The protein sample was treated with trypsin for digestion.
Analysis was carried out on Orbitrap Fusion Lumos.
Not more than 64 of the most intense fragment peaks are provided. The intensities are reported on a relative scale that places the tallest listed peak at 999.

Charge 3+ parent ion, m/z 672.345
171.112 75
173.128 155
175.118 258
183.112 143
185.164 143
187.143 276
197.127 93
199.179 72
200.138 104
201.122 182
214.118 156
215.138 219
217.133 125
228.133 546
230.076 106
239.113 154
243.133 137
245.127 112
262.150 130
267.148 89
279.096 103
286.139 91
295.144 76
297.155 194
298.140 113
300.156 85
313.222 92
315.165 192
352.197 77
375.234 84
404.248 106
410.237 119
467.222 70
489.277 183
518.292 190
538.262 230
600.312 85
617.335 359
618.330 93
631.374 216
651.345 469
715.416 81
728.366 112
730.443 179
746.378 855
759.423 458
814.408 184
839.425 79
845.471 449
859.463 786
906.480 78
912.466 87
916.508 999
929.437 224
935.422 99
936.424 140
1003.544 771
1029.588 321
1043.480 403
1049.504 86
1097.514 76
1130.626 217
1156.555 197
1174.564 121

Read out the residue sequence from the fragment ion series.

For precursor m/z 672.345 and charge 3+: neutral mass 2014.013 Da.

y series (read from the C-terminus; start 19.018, water plus a proton):
y1 175.118: +156.100 = R
y2 262.150: +87.032 = S
y3 375.234: +113.084 = L/I
y4 489.277: +114.043 = N
y5 617.335: +128.058 = Q
y6 746.378: +129.043 = E
y7 859.463: +113.085 = L/I
From: last y ion; to: whole peptide (MH+); difference: 1155.56 = residues not identified by this step

b-ion ladder, read starting at the N-terminus, from a single proton (1.007):
b2 239.113: +238.106 = a gap that could be H + T
b3 352.197: +113.084 = L/I
b4 467.222: +115.025 = D
b5 538.262: +71.040 = A
b6 651.345: +113.083 = L/I
b7 814.408: +163.063 = Y
b8 929.437: +115.029 = D
b9 1043.480: +114.043 = N
b10 1156.555: +113.075 = L/I

These steps get as far as [gap 238.106]LDALYDNLLEQNLSR, leaving the gaps open. Each L may be isoleucine.

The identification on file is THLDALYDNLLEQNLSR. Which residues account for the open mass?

TH accounts for the 238.106 gap (calc. 238.107).
Peptide mass: 2014.012 Da (calculated).

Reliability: 99%
Peak identities:
175.12 → y1
262.15 → y2
375.23 → y3
489.28 → y4
617.34 → y5
746.38 → y6
859.46 → y7
239.11 → b2
352.20 → b3
467.22 → b4
538.26 → b5
651.35 → b6
814.41 → b7
929.44 → b8
1043.48 → b9
1156.56 → b10
245.13 → y2-NH3
600.31 → y5-NH3
728.37 → y6-H2O
297.16 → int(NLS-H2O)
300.16 → int(LDA)
315.17 → int(NLS)